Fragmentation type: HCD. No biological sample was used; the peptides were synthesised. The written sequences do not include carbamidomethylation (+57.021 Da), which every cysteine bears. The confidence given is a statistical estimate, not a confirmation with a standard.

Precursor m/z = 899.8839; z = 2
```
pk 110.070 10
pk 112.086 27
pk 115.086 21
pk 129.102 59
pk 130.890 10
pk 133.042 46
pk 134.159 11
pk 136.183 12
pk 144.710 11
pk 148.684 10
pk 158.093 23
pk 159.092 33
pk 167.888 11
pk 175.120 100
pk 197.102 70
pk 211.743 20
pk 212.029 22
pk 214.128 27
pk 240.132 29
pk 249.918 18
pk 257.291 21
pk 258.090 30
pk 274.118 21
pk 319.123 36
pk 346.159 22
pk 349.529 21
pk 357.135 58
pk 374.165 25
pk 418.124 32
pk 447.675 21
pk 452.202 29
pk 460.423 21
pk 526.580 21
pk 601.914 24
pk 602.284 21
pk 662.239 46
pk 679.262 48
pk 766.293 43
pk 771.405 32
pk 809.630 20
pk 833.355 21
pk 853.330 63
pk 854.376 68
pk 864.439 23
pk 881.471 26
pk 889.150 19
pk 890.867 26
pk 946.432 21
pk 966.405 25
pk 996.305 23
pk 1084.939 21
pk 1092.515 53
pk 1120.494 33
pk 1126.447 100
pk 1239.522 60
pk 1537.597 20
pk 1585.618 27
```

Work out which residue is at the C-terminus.
Arginine, R.

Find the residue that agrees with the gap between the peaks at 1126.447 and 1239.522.
A residue mass of 113.084, that of leucine or isoleucine (L/I), matches the observed gap of 113.075.

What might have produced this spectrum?
GRCWLCLSSPCCSR [0.99]

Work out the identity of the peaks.
- 1126.447: y9
- 175.120: y1
- 197.102: b2-NH3
- 853.330: y7
- 1239.522: y10
- 357.135: b3-NH3
- 679.262: y5
- 662.239: y5-NH3
- 133.042: immonium C(cam)
- 766.293: y6
- 159.092: immonium W
- 1120.494: b9
- 258.090: int(PC)
- 1585.618: y12
- 112.086: immonium R-NH3
- 214.128: b2
- 890.867: prec-H2O^2
- 374.165: b3
- 966.405: y8
- 158.093: y1-NH3
- 274.118: int(LC)
- 946.432: b7
- 833.355: b6
- 1537.597: b12

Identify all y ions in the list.
y1, y5, y6, y7, y8, y9, y10 and y12.